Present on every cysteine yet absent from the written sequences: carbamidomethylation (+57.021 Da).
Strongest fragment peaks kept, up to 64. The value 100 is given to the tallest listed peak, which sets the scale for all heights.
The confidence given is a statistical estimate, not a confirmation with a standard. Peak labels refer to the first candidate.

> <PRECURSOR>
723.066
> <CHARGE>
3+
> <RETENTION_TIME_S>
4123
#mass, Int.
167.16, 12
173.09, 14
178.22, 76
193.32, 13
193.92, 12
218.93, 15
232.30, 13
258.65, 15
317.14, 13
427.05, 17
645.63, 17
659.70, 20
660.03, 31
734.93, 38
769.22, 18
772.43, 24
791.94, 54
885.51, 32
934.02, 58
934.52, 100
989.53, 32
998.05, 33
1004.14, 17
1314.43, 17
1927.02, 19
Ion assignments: 772.43 [y_7]; 885.51 [y_8 +L]; 791.94 [y_14²⁺]; 934.02 [y_17²⁺ +GNI]; 998.05 [y_18²⁺ +Q]; 173.09 [b_2 +AT]; 989.53 [y_18-NH3²⁺]; 934.52 [y_17²⁺ iso1]
Rank 1: ATQGNIDAIREILGLAQEVR
Match probability: 90%
Also possible: none found
PTMs: none
Intensity explained: 49%
Bonds covered: 5 of 19
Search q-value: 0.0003
Stretches of unproven order: A1-T2, G4-I6, D7-I12, G14-R20

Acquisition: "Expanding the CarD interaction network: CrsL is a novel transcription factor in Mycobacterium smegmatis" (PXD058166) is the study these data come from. The sample analysed here came from Mycolicibacterium smegmatis. Sample details: material: cells; genotype: wild type (untagged); time: stationary phase (24 h); medium: Middlebrook 7H9 with 0.2% glycerol and 0.05% Tween 80; extract: anti-FLAG immunoprecipitation eluate. The digestion used trypsin. Acquisition: HCD on Orbitrap Fusion Lumos.